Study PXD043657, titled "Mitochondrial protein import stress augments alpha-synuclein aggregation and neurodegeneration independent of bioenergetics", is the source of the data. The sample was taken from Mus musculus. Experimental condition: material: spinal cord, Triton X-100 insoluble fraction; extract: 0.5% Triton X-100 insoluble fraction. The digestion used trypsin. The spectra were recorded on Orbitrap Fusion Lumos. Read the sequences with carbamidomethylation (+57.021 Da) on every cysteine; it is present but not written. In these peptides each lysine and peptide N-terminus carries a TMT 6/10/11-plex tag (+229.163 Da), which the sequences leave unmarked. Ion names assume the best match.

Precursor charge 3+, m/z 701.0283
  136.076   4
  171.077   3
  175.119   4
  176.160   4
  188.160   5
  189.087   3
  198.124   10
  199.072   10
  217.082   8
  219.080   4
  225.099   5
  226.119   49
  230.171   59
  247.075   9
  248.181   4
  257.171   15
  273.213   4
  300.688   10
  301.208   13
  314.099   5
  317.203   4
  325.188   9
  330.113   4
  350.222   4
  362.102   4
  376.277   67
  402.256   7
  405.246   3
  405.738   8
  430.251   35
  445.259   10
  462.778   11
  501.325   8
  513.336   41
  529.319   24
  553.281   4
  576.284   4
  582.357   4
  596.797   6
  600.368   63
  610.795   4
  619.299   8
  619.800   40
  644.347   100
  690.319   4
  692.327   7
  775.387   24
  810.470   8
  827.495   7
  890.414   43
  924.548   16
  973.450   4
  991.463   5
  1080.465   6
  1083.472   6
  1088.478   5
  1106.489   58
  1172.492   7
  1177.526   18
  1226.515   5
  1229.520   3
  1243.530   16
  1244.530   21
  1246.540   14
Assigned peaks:
y1 +K 376.28
y2 +H 513.34
y2^2 257.17
y3 +S 600.37
y3^2 300.69
y4^2 +V 350.22
y5 +Q 827.50
y6 +P 924.55
y6^2 462.78
b1 +A 301.21
b2 +E 430.25
b3 +V 529.32
b4 +D 644.35
b5 +M 775.39
b6 +D 890.41
b7 +T 991.46
b8 +D 1106.49
b9 +A 1177.53
y3-18 582.36
y5-17 810.47
y5-18^2 405.25
y5-17^2 405.74
b7-18 973.45
b8-18 1088.48
a1 273.21
a2 402.26
a3 501.33
internal-DT-28 189.09
internal-PQ-28 198.12
internal-DT-18 199.07
internal-DT 217.08
internal-DM-28 219.08
internal-SH 225.10
internal-PQ 226.12
internal-DM 247.08
internal-PQV 325.19
internal-DMD 362.10
whole tag 230.17
Peptide matches:
* AEVDMDTDAPQVSHK (0.99)
Modified residues: only the fixed ones; Precursor mass error: +3.2 ppm; Bonds covered: 14 of 14; From protein: Cytoplasmic dynein 1 heavy chain 1 (Dync1h1, Q9JHU4); Residues: 932-946; Order taken from the database: none